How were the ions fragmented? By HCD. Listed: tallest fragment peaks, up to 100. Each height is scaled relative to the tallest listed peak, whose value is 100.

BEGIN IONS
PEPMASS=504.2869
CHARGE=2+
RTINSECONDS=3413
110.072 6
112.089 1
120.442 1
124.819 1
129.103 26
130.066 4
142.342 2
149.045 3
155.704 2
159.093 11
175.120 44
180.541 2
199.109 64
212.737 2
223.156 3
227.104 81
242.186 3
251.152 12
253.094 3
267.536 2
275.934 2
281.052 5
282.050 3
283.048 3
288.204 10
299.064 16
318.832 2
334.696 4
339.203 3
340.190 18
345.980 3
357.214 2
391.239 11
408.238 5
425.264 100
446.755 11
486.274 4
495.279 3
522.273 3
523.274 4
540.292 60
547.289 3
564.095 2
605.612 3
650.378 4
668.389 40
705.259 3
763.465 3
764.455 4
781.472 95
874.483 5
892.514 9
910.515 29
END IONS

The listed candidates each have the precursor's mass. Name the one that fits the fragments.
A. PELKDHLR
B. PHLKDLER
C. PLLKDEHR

A, that is, PELKDHLR.

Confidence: almost certain
Marked peaks:
  175.12 y1
  288.20 y2
  425.26 y3
  540.29 y4
  668.39 y5
  334.70 y5++
  781.47 y6
  391.24 y6++
  910.52 y7
  227.10 b2
  340.19 b3
  408.24 y3-NH3
  650.38 y5-H2O
  763.47 y6-H2O
  446.76 y7-H2O++
  199.11 a2
  495.28 precursor-H2O++
  223.16 int(HL-CO)
  242.19 int(LK)
  251.15 int(HL)
  253.09 int(DH)
  357.21 int(LKD)
  110.07 H immonium
  112.09 R-NH3 immonium